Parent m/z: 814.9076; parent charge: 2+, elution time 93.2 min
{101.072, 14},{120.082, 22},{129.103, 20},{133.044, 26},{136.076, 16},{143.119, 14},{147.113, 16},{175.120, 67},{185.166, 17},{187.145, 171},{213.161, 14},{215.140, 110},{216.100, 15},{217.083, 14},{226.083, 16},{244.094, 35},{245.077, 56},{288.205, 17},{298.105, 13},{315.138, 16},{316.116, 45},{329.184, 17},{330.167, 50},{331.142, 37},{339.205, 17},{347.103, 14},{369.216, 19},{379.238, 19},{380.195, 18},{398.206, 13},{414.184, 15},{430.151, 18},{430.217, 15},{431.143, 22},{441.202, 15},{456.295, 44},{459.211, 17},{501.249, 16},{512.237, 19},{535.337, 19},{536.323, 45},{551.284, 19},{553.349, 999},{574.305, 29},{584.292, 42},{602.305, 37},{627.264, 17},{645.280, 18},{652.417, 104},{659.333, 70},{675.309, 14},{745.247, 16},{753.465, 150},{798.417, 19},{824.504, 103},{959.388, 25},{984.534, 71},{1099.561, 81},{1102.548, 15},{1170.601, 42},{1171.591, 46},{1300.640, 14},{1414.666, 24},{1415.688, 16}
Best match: TLN[Deamidated]EADC[Carbamidomethyl]ATVPPAIR [almost certain]
Mods: deamidation on N3 and carbamidomethylation on C7; Precursor mass error: +8.0 ppm; Protein match: Succinate dehydrogenase [ubiquinone] flavoprotein subunit, mitochondrial (SDHA, P31040); Protein positions: 648-662; Species: Homo sapiens; Observed mass: 1627.801 Da
Assigned peaks: 133.044 [immonium C(cam)] | 175.120 [y1] | 187.145 [a2] | 215.140 [b2] | 217.083 [internal N[Deamidated]E-CO] | 245.077 [internal N[Deamidated]E] | 288.205 [y2] | 298.105 [internal N[Deamidated]EA-H2O] | 316.116 [internal N[Deamidated]EA] | 330.167 [b3] | 347.103 [internal ADC[Carbamidomethyl]] | 369.216 [internal ATVP] | 379.238 [internal PPAI] | 431.143 [internal N[Deamidated]EAD] | 441.202 [b4-H2O] | 456.295 [y4] | 459.211 [b4] | 512.237 [b5-H2O] | 536.323 [y5-NH3] | 553.349 [y5] | 627.264 [b6-H2O] | 645.280 [b6] | 652.417 [y6] | 753.465 [y7] | 824.504 [y8] | 959.388 [b9-H2O] | 984.534 [y9] | 1099.561 [y10] | 1170.601 [y11] | 1414.666 [y13]

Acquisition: Material from Homo sapiens was analysed. Sample details: method: Q Exactive, LC-MS/MS. The protein sample was treated with trypsin for digestion. Fragmentation method: HCD.